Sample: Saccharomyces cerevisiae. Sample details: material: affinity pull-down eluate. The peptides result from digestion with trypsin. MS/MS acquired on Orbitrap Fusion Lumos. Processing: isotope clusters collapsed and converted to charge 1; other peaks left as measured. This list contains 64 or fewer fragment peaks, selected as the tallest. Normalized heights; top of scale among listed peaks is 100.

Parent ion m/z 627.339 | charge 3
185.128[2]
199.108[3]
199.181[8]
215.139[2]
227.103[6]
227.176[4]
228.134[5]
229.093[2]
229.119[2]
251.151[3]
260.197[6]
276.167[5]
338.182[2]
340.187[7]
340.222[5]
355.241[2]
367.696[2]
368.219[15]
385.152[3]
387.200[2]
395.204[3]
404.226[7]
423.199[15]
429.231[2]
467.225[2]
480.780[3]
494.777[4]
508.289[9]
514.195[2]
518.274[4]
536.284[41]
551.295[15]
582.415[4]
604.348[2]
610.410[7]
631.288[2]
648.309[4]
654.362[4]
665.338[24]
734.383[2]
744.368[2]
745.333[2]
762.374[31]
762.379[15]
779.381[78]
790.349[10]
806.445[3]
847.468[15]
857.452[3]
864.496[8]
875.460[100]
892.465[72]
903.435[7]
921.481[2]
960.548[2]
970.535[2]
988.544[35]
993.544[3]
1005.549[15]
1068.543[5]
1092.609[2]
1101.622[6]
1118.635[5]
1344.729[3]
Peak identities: 276.167 [y2]; 404.226 [y3]; 551.295 [y4]; 665.338 [y5]; 779.381 [y6]; 892.465 [y7]; 1005.549 [y8]; 1118.635 [y9]; 1344.729 [y11]; 199.108 [b2]; 423.199 [b4]; 536.284 [b5]; 762.379 [b7]; 875.460 [b8]; 988.544 [b9]; 494.777 [b9²⁺]; 1101.622 [b10]; 387.200 [y3-NH3]; 648.309 [y5-NH3]; 518.274 [b5-H2O]; 744.368 [b7-H2O]; 857.452 [b8-H2O]; 429.231 [b8-H2O²⁺]; 970.535 [b9-H2O]; 395.204 [a4]; 508.289 [a5]; 734.383 [a7]; 847.468 [a8]; 960.548 [a9]; 199.181 [internal LI-CO]; 227.103 [internal PE]; 227.176 [internal LI]; 228.134 [internal LN]; 229.093 [internal NN]; 251.151 [internal HI]; 338.182 [internal SHI]; 340.187 [internal IPE]
Hits: {"PTSHIPELILNNFQTR": 0.99}
Modifications: none | Formula: C84H134N24O25 | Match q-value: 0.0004 | Organism: Saccharomyces cerevisiae | Residues the ladder does not order: P1-T2, S3-H4, P6-E7, T15-R16